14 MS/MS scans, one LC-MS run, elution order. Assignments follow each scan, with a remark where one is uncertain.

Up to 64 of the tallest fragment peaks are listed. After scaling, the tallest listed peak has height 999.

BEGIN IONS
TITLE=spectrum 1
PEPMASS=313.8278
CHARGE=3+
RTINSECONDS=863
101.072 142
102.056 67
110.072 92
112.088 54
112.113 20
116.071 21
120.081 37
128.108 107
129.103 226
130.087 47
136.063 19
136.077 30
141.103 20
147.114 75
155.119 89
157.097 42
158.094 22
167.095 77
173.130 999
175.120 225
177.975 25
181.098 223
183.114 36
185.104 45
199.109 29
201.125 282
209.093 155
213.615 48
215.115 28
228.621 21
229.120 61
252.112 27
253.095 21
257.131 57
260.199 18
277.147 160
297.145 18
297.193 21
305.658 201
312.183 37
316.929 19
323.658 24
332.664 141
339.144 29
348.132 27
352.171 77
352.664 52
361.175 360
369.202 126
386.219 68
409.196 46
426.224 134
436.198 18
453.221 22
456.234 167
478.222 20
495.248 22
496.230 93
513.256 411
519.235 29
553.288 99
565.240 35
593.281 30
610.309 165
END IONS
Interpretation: TVEPSGH[+57.0215]R
Chance of being right: 75%
Close rivals: none close
What each peak is:
175.12 → y1
369.20 → y2
185.10 → y2 2+
426.22 → y3
213.62 → y3 2+
513.26 → y4
257.13 → y4 2+
610.31 → y5
305.66 → y5 2+
201.13 → b2
158.09 → y1-NH3
352.17 → y2-NH3
409.20 → y3-NH3
495.25 → y4-H2O
496.23 → y4-NH3
593.28 → y5-NH3
297.15 → y5-NH3 2+
361.18 → y6-H2O 2+
183.11 → b2-H2O
173.13 → a2
229.12 → int(VE)
252.11 → int(GH[+57.0215])
339.14 → int(SGH[+57.0215])
436.20 → int(PSGH[+57.0215])
102.06 → imm(E)
110.07 → imm(H)
112.09 → imm(R-NH3)

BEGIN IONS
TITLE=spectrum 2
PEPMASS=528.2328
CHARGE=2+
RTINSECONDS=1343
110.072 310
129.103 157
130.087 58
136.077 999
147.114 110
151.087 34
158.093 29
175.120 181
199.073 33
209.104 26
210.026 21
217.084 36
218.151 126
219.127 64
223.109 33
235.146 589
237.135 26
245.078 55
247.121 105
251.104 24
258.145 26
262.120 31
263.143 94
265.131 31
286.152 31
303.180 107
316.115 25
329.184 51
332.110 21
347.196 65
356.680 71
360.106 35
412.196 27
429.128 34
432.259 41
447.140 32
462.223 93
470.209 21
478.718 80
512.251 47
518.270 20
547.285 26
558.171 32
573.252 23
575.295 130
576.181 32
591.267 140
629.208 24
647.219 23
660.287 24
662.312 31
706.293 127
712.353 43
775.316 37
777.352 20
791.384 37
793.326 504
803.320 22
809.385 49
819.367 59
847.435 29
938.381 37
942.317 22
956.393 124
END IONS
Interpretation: VYSN[+0.9840]EDEAK
Chance of being right: 99%
Close rivals: none close
Mods: deamidation on N4
Chemical formula: C44H66N10O20
What each peak is:
147.11 → y1
218.15 → y2
347.20 → y3
462.22 → y4
591.27 → y5
706.29 → y6
793.33 → y7
956.39 → y8
263.14 → b2
129.10 → y1-H2O
130.09 → y1-NH3
329.18 → y3-H2O
573.25 → y5-H2O
775.32 → y7-H2O
938.38 → y8-H2O
235.15 → a2
217.08 → int(N[+0.9840]E-CO)
223.11 → int(YS-CO)
245.08 → int(N[+0.9840]E)
251.10 → int(YS)
316.12 → int(DEA)
332.11 → int(SN[+0.9840]E)
360.11 → int(N[+0.9840]ED)
447.14 → int(SN[+0.9840]ED)
136.08 → imm(Y)

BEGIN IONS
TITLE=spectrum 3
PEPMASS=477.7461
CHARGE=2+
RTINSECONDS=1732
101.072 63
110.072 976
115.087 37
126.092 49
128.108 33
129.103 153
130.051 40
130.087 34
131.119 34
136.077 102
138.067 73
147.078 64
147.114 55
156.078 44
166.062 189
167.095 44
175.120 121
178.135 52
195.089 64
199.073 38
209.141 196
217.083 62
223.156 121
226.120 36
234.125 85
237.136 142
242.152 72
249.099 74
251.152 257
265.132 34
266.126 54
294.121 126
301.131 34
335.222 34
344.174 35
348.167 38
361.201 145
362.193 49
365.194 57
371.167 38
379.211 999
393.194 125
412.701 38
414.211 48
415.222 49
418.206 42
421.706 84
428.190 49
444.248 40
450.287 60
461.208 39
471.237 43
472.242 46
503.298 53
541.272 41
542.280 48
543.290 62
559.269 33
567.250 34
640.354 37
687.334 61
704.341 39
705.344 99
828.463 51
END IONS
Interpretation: LHYIGHSQ
Chance of being right: 65%
Close rivals: none close
What each peak is:
147.08 → y1
371.17 → y3
428.19 → y4
541.27 → y5
704.34 → y6
251.15 → b2
414.21 → b3
130.05 → y1-NH3
217.08 → y2-NH3
223.16 → a2
471.24 → int(HYIG)
101.07 → imm(Q)
110.07 → imm(H)
136.08 → imm(Y)

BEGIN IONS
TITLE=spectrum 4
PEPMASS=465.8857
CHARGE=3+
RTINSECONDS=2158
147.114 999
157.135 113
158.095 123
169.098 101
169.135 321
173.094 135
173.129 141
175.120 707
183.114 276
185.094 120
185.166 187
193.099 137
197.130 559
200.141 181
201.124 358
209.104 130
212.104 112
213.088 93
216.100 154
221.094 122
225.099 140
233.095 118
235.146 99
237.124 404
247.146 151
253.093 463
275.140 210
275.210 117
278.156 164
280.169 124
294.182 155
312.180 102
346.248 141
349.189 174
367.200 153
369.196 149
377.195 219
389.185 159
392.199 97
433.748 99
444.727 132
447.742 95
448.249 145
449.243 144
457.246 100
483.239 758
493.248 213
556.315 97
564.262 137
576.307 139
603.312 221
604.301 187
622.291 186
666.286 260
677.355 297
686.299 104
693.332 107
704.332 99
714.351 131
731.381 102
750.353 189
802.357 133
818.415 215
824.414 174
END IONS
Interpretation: EVYDPNIDHHR picked at isotope +1
Chance of being right: 80%
Close rivals: EVYDPN[+0.9840]IDHHR - 10%
What each peak is under the best match:
175.12 → y1
312.18 → y2
449.24 → y3
564.26 → y4
677.36 → y5
444.73 → y7 2+
158.10 → y1-NH3
201.12 → a2

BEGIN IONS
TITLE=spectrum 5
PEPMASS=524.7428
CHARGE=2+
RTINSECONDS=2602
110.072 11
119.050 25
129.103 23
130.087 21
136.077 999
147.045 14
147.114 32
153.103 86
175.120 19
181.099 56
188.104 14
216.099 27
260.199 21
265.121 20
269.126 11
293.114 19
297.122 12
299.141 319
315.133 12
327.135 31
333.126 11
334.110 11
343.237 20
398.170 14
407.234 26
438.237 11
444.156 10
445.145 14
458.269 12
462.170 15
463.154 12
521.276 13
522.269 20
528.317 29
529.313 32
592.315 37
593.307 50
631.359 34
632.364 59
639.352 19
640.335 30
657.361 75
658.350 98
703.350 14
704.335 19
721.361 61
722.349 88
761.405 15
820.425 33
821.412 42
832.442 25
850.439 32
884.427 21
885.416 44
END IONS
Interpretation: YYEAN[+0.9840]M[+15.9949]IK
Chance of being right: 80%
Close rivals: YYEANM[+15.9949]IK picked at isotope +1 - 10%
What each peak is under the best match:
147.11 → y1
260.20 → y2
407.23 → y3
522.27 → y4
593.31 → y5
722.35 → y6
885.42 → y7
327.14 → b2
129.10 → y1-H2O
130.09 → y1-NH3
343.24 → y3-CH4SO
458.27 → y4-CH4SO
658.35 → y6-CH4SO
704.34 → y6-H2O
821.41 → y7-CH4SO
299.14 → a2
265.12 → int(YE-CO)
293.11 → int(YE)
334.11 → int(AN[+0.9840]M[+15.9949])
463.15 → int(EAN[+0.9840]M[+15.9949])
136.08 → imm(Y)

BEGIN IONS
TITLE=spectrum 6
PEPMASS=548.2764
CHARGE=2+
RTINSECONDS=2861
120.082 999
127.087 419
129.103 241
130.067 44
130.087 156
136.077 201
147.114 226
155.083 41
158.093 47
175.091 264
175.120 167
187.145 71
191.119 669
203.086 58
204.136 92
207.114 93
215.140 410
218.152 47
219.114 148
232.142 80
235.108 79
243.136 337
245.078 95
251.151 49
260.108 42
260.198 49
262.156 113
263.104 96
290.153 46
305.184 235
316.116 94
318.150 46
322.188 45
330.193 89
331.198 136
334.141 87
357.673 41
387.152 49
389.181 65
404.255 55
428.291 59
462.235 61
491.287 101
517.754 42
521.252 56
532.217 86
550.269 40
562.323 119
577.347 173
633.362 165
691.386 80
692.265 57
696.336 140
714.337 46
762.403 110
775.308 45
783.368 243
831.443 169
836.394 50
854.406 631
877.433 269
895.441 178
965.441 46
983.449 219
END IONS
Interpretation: AFDEAASVTGK
Chance of being right: 90%
Close rivals: none close
Mods: none
Chemical formula: C47H74N12O18
What each peak is:
147.11 → y1
204.14 → y2
305.18 → y3
404.26 → y4
491.29 → y5
562.32 → y6
633.36 → y7
762.40 → y8
877.43 → y9
219.11 → b2
334.14 → b3
129.10 → y1-H2O
130.09 → y1-NH3
191.12 → a2
316.12 → int(DEA)
387.15 → int(DEAA)
120.08 → imm(F)

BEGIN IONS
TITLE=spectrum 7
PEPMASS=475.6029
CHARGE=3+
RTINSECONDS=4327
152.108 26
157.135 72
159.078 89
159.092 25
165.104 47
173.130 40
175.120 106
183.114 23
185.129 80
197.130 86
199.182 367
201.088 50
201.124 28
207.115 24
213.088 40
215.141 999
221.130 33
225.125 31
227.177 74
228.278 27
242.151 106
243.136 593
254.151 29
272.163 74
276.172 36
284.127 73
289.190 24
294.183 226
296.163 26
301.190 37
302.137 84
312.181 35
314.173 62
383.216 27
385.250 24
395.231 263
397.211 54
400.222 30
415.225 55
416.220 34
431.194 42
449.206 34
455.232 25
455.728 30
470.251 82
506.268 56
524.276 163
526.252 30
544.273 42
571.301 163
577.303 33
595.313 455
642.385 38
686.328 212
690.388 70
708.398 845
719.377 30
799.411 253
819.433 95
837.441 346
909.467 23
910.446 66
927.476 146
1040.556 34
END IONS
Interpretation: LISALQLDTSAHR
Chance of being right: 99%
Close rivals: none close
Mods: none
Chemical formula: C61H105N19O20
Specificity: one end was not made by the enzyme
What each peak is:
175.12 → y1
312.18 → y2
383.22 → y3
470.25 → y4
571.30 → y5
686.33 → y6
799.41 → y7
927.48 → y8
1040.56 → y9
227.18 → b2
385.25 → b4
909.47 → y8-H2O
910.45 → y8-NH3
455.23 → y8-H2O 2+
455.73 → y8-NH3 2+
199.18 → a2
254.15 → int(ISA-H2O)
272.16 → int(ISA)
400.22 → int(SALQ)

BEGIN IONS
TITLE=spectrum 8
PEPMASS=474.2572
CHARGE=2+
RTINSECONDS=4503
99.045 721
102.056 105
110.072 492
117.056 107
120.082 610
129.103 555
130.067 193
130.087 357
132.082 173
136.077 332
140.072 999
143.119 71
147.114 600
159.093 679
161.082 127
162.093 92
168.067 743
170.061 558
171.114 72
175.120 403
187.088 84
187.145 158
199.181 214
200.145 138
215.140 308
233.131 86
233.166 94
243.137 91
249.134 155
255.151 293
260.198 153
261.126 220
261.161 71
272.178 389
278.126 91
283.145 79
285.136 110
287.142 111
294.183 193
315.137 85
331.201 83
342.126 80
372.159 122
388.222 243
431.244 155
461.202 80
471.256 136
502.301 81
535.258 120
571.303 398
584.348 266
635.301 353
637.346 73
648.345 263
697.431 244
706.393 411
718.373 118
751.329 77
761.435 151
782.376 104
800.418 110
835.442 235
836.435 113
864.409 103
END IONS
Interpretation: WLLM[+15.9949]GPSK
Chance of being right: 98%
Close rivals: none close
Mods: oxidation on M4
Chemical formula: C44H70N10O11S
Specificity: one end was not made by the enzyme
What each peak is:
147.11 → y1
331.20 → y3
388.22 → y4
535.26 → y5
648.35 → y6
761.44 → y7
129.10 → y1-H2O
130.09 → y1-NH3
584.35 → y6-CH4SO
697.43 → y7-CH4SO
272.18 → a2
159.09 → imm(W)

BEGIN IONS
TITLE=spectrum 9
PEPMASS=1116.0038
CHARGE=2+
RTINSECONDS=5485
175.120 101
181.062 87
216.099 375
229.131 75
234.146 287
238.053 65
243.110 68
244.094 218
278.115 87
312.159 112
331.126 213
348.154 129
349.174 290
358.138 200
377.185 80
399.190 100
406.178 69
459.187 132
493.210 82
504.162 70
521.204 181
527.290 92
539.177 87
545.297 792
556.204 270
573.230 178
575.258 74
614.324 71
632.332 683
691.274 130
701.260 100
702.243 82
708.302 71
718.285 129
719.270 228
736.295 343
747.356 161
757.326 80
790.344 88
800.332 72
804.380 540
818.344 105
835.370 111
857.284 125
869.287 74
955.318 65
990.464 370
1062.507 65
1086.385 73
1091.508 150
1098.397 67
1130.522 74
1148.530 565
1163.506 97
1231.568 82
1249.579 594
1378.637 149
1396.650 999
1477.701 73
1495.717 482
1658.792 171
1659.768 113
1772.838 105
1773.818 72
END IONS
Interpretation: SQDQNYVFTGTWGDSPVDSK
Chance of being right: 99%
Close rivals: none close
Mods: none
Chemical formula: C97H139N25O36
Specificity: one end was not made by the enzyme
What each peak is:
234.15 → y2
349.17 → y3
545.30 → y5
632.33 → y6
747.36 → y7
804.38 → y8
990.46 → y9
1091.51 → y10
1148.53 → y11
1249.58 → y12
1396.65 → y13
1495.72 → y14
1658.79 → y15
1772.84 → y16
216.10 → b2
331.13 → b3
459.19 → b4
573.23 → b5
736.30 → b6
835.37 → b7
527.29 → y5-H2O
614.32 → y6-H2O
1130.52 → y11-H2O
1231.57 → y12-H2O
1378.64 → y13-H2O
1477.70 → y14-H2O
556.20 → b5-NH3
718.29 → b6-H2O
719.27 → b6-NH3
818.34 → b7-NH3
708.30 → a6
243.11 → int(QN)
244.09 → int(QD)
278.12 → int(NY)
312.16 → int(PVD)
358.14 → int(DQN)
377.19 → int(NYV)
399.19 → int(DSPV)
406.18 → int(QNY)
521.20 → int(DQNY)

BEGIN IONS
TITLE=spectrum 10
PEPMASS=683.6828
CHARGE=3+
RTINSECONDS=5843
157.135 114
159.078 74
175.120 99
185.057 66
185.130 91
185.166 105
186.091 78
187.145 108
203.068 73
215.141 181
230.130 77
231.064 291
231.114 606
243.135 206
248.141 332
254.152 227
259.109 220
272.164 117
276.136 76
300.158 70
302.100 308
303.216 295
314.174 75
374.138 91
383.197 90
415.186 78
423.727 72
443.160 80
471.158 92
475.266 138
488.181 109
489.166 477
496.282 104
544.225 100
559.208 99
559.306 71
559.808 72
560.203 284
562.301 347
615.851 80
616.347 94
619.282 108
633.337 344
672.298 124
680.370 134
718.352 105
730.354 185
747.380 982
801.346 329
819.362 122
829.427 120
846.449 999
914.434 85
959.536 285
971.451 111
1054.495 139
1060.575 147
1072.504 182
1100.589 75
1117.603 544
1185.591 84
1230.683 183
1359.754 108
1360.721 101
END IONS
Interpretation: QFN[+0.9840]DALELGTIVNASGDRK
Chance of being right: 98%
Close rivals: none close
Mods: deamidation on N3
Chemical formula: C87H141N25O32
What each peak is:
303.22 → y2
475.27 → y4
562.30 → y5
633.34 → y6
747.38 → y7
846.45 → y8
423.73 → y8 2+
959.54 → y9
1060.58 → y10
1117.60 → y11
559.31 → y11 2+
1230.68 → y12
615.85 → y12 2+
680.37 → y13 2+
276.14 → b2
819.36 → b7
730.35 → y7-NH3
829.43 → y8-NH3
1100.59 → y11-NH3
259.11 → b2-NH3
374.14 → b3-NH3
488.18 → b4-H2O
489.17 → b4-NH3
560.20 → b5-NH3
672.30 → b6-H2O
801.35 → b7-H2O
914.43 → b8-H2O
971.45 → b9-H2O
1072.50 → b10-H2O
1185.59 → b11-H2O
248.14 → a2
157.14 → int(AL-CO)
159.08 → int(GT)
185.13 → int(AL)
187.15 → int(TI-CO)
203.07 → int(N[+0.9840]D-CO)
215.14 → int(TI)
231.06 → int(N[+0.9840]D)
243.14 → int(LE)
254.15 → int(LGT-H2O)
272.16 → int(LGT)
300.16 → int(DAL)
302.10 → int(N[+0.9840]DA)
314.17 → int(ALE)
415.19 → int(N[+0.9840]DAL)
559.81 → y11 2+ isotope
616.35 → y12 2+ isotope

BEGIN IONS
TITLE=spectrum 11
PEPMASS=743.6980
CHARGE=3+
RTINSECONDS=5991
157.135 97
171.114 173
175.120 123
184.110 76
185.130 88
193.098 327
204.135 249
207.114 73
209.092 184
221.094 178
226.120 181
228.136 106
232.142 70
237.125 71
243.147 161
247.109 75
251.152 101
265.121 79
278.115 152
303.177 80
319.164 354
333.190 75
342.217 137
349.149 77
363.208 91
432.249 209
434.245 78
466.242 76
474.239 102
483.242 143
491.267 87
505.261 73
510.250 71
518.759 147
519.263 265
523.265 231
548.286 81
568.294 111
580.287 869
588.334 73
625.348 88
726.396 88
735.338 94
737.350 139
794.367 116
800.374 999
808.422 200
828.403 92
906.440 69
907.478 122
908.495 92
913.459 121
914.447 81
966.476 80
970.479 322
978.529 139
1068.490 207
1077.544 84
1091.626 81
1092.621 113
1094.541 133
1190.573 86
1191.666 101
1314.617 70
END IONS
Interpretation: GIGYAGGLGYGAGYGLGYGGYAGR picked at isotope +2
Chance of being right: 99%
Close rivals: none close
Mods: none
Chemical formula: C102H143N27O30
What each peak is:
175.12 → y1
232.14 → y2
303.18 → y3
466.24 → y4
523.27 → y5
580.29 → y6
800.37 → y8
913.46 → y9
970.48 → y10
1190.57 → y12
171.11 → b2
228.14 → b3
519.26 → b6
966.48 → b11
1094.54 → b13
1314.62 → b15
491.27 → a6
737.35 → parent-NH3 3+
193.10 → int(GY-CO)
221.09 → int(GY)
278.12 → int(GYG)

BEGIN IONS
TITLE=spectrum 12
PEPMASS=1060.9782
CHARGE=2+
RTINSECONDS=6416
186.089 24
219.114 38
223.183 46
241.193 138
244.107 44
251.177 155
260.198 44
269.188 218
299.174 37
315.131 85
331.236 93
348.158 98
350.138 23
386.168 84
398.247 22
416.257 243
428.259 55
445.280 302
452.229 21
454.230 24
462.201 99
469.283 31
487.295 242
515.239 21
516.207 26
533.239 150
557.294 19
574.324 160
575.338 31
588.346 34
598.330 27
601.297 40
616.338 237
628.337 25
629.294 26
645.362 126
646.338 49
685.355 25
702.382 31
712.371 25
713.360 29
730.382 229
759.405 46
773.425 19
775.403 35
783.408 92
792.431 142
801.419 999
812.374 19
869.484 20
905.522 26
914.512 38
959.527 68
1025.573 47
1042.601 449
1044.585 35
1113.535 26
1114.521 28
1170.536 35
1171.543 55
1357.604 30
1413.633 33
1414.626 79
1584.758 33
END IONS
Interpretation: GWYEGLGGEGPGFSSWYNR picked at isotope +2
Chance of being right: 50%
Close rivals: none close
What each peak is:
452.23 → y3
812.37 → y6
1113.54 → y9
1170.54 → y10
1413.63 → y13
244.11 → b2
1171.54 → y10 isotope
1414.63 → y13 isotope

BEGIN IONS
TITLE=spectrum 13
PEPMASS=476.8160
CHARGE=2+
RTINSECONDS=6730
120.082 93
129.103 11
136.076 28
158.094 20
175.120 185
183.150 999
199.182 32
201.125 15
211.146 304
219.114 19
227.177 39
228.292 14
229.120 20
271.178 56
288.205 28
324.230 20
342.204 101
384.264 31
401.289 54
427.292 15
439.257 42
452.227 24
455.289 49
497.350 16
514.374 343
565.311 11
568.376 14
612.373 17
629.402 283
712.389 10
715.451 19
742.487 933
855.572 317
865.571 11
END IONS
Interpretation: PILDILLR
Chance of being right: 99%
Close rivals: none close
Mods: none
Chemical formula: C45H81N11O11
What each peak is:
175.12 → y1
288.21 → y2
401.29 → y3
514.37 → y4
629.40 → y5
742.49 → y6
855.57 → y7
211.15 → b2
324.23 → b3
439.26 → b4
158.09 → y1-NH3
271.18 → y2-NH3
384.26 → y3-NH3
497.35 → y4-NH3
612.37 → y5-NH3
183.15 → a2
199.18 → int(IL-CO)
201.13 → int(LD-CO)
227.18 → int(IL)
229.12 → int(LD)
342.20 → int(ILD)
455.29 → int(ILDI)

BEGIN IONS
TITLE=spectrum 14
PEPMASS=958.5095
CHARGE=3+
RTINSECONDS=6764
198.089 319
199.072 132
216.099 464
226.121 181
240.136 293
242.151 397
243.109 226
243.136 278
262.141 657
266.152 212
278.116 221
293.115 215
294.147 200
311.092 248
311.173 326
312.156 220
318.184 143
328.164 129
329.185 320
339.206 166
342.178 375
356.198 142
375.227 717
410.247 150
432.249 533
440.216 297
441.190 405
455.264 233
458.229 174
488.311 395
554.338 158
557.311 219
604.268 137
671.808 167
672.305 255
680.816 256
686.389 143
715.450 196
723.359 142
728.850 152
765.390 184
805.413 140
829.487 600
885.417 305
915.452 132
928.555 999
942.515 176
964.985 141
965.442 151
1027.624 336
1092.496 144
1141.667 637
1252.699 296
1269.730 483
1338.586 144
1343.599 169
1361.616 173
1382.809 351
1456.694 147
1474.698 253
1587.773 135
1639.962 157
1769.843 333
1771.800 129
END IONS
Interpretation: QSLEYENQGK[+57.0215]GSIIQNVVNNLIIDK
Chance of being right: 65%
Close rivals: QSLEYE[+57.0215]NQGKGSIIQNVVNNLIIDK - 5%
What each peak is under the best match:
262.14 → y2
375.23 → y3
488.31 → y4
715.45 → y6
829.49 → y7
928.56 → y8
1027.62 → y9
1141.67 → y10
1269.73 → y11
1382.81 → y12
1639.96 → y15
216.10 → b2
329.19 → b3
458.23 → b4
1252.70 → y11-NH3
198.09 → b2-H2O
199.07 → b2-NH3
311.17 → b3-H2O
312.16 → b3-NH3
440.22 → b4-H2O
604.27 → b5-NH3
1361.62 → b12-NH3
680.82 → b12-H2O 2+
1474.70 → b13-NH3
1587.77 → b14-NH3
915.45 → b16-NH3 2+
964.99 → b17-NH3 2+
242.15 → int(IQ)
243.11 → int(NQ)
243.14 → int(LE)
293.12 → int(EY)
328.16 → int(VNN)
342.18 → int(QNV)
356.20 → int(IQN)
455.26 → int(IQNV)

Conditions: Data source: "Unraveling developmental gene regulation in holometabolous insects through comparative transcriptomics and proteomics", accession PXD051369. Species sampled: Bombyx mori. Digestion of the proteins employed trypsin. Spectra from Orbitrap Exploris 480, fragmentation method HCD.